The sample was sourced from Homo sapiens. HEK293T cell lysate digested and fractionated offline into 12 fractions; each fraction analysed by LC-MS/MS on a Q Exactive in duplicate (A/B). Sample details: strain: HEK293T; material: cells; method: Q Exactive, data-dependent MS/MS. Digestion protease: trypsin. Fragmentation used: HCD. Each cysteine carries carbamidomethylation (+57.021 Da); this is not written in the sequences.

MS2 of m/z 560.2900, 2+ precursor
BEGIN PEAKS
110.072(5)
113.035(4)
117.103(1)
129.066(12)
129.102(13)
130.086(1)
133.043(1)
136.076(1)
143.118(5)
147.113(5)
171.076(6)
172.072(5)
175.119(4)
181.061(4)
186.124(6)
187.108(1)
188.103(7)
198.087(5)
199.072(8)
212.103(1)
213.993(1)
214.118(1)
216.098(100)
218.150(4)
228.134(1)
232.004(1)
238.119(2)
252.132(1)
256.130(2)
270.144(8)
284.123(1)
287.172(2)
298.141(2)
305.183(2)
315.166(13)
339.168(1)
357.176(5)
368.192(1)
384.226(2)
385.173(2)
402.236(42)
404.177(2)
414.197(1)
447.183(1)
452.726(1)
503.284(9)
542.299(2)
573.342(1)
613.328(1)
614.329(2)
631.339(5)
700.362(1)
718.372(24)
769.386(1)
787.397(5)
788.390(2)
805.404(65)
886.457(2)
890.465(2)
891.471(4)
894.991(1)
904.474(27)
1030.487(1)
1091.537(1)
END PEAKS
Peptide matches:
1. TNVSSQTPSAK (90%)
PTMs: none | Bonds covered: 9 of 10 | Source protein: Ubiquitin carboxyl-terminal hydrolase 37 (USP37, Q86T82) | Residues: 289-299 | Taxon: Homo sapiens | Order not fixed by the main ion series: T1-N2
Labelled peaks:
* 129.102 = y1-18
* 130.086 = y1-17
* 147.113 = y1
* 186.124 = internal NV-28
* 187.108 = internal VS
* 188.103 = a2
* 198.087 = b2-18
* 199.072 = b2-17
* 214.118 = internal NV
* 216.098 = b2
* 218.150 = y2
* 238.119 = internal PSA-18
* 256.130 = internal PSA
* 287.172 = a3
* 298.141 = b3-17
* 305.183 = y3
* 315.166 = b3
* 357.176 = internal TPSA
* 384.226 = y4-18
* 385.173 = b4-17
* 402.236 = y4
* 404.177 = internal SSQT
* 414.197 = internal SQTP
* 503.284 = y5
* 613.328 = y6-18
* 631.339 = y6
* 700.362 = y7-18
* 718.372 = y7
* 787.397 = y8-18
* 805.404 = y8
* 886.457 = y9-18
* 904.474 = y9